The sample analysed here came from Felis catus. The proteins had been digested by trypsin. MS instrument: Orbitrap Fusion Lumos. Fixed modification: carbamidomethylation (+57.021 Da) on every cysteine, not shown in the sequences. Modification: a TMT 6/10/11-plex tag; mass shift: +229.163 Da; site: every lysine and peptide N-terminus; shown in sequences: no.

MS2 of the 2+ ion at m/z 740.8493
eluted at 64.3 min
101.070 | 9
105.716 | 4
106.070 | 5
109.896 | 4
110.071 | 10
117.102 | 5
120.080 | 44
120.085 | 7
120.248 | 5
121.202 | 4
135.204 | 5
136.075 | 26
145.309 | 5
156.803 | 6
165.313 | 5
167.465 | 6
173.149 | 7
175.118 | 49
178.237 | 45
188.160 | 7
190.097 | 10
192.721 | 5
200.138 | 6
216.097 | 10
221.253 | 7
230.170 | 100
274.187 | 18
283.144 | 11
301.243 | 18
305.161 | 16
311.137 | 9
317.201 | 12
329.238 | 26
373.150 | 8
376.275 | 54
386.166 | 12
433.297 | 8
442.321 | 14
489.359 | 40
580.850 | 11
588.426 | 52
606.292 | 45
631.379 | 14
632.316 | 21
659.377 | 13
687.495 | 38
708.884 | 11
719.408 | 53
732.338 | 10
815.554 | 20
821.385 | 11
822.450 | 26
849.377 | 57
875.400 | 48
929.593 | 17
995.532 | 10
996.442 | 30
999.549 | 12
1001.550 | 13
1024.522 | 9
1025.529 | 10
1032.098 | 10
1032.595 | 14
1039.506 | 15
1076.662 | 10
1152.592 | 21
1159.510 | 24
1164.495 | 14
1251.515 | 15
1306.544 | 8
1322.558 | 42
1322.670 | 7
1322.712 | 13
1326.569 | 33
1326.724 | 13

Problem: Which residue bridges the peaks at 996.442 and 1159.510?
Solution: The spacing of 163.068 matches tyrosine (Y), whose residue mass is 163.063.

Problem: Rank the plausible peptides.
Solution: SSSDNEFYFR, 0.99

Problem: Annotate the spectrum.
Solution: intact tag = 230.17, b6+ = 849.38, y1+ = 175.12, y6+ = 875.40, b4+ = 606.29, F immonium = 120.08, b7+ = 996.44, Y immonium = 136.08, b8+ = 1159.51, y4+ = 632.32, y2-NH3+ = 305.16, y9+ = 1164.50, b1+ = 317.20, a6+ = 821.39, precursor-NH3++ = 732.34